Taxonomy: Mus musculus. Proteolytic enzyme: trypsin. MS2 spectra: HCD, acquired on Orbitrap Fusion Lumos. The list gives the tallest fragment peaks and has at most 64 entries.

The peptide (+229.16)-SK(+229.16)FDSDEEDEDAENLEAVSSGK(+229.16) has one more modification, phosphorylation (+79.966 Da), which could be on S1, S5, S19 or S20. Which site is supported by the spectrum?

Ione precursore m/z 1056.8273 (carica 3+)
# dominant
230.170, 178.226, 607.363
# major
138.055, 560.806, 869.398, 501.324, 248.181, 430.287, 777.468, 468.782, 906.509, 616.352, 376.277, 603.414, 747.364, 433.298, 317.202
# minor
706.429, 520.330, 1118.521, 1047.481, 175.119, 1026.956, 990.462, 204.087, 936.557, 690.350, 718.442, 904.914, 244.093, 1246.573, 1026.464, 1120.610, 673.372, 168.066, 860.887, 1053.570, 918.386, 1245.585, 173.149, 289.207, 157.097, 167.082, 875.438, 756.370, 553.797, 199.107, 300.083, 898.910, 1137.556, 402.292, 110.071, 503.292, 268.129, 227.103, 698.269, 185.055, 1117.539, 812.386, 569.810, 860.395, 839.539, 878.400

Looking at b1 at 317.202, b4++ at 468.782 and b4 at 936.557, the match is with S5, not with S1. The ion evidence from y4 at 607.363, y6 at 777.468 and y7 at 906.509 matches a modified S5 and not a modification on S19. S5, not S20, is consistent with y4 at 607.363, y6 at 777.468 and y7 at 906.509. (+229.16)-SK(+229.16)FDS(+79.97)DEEDEDAENLEAVSSGK(+229.16), modified at S5.

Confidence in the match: 99%
Peak annotations: 230.17 [cleaved tag] | 289.21 [a1] | 317.20 [b1] | 376.28 [y1] | 433.30 [y2] | 468.78 [b4++] | 503.29 [b5-H3PO4++] | 520.33 [y3] | 560.81 [b6-H3PO4++] | 607.36 [y4] | 706.43 [y5] | 747.36 [b9-H3PO4++] | 777.47 [y6] | 869.40 [b11-H3PO4++] | 904.91 [b12-H3PO4++] | 906.51 [y7] | 918.39 [b11++] | 936.56 [b4] | 1026.46 [b14-H3PO4++] | 1120.61 [b6-H3PO4]